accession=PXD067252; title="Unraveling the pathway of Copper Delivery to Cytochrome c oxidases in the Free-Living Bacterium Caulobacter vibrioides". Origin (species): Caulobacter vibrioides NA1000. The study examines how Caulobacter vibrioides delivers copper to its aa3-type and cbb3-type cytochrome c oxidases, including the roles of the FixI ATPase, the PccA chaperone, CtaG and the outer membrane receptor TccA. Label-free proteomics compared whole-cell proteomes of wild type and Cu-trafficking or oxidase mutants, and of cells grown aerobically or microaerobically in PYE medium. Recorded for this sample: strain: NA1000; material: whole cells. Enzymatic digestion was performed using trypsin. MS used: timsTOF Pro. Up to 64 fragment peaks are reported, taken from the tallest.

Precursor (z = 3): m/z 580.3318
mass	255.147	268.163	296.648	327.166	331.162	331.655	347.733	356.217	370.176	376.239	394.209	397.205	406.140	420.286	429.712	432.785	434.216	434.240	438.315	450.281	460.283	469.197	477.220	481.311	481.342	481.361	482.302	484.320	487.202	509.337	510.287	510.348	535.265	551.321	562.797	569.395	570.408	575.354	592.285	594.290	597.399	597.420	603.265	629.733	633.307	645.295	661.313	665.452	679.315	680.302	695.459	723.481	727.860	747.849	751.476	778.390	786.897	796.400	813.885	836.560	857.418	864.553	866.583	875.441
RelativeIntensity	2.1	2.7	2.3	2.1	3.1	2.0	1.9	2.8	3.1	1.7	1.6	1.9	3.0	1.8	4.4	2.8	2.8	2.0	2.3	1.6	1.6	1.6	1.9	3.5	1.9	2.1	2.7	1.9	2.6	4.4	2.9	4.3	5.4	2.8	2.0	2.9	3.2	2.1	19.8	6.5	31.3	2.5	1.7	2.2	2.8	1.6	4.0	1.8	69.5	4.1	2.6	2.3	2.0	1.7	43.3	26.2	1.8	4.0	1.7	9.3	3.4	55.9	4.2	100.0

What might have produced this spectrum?
KILEIPGLPVSGTC(cam)VR
Estimated confidence: 0.99

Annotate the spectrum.
y5 2+ = 296.65, y6-H2O 2+ = 331.16, y6-NH3 2+ = 331.66, b6 2+ = 347.73, internal ILE = 356.22, b7 2+ = 376.24, internal SGTC(cam) = 406.14, y8-NH3 2+ = 429.71, b8 2+ = 432.79, y3 = 434.22, b9 2+ = 481.31, b4 = 484.32, y4 = 535.27, internal PGLPVS = 551.32, y11-H2O 2+ = 562.80, y5 = 592.29, b5 = 597.40, y6-H2O = 661.31, y6 = 679.32, a7 = 723.48, b7 = 751.48, y7 = 778.39, a8 = 836.56, y8-H2O = 857.42, b8 = 864.55, y8 = 875.44

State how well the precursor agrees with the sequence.
The m/z calculates to 580.3343, so the error is -4.3 ppm.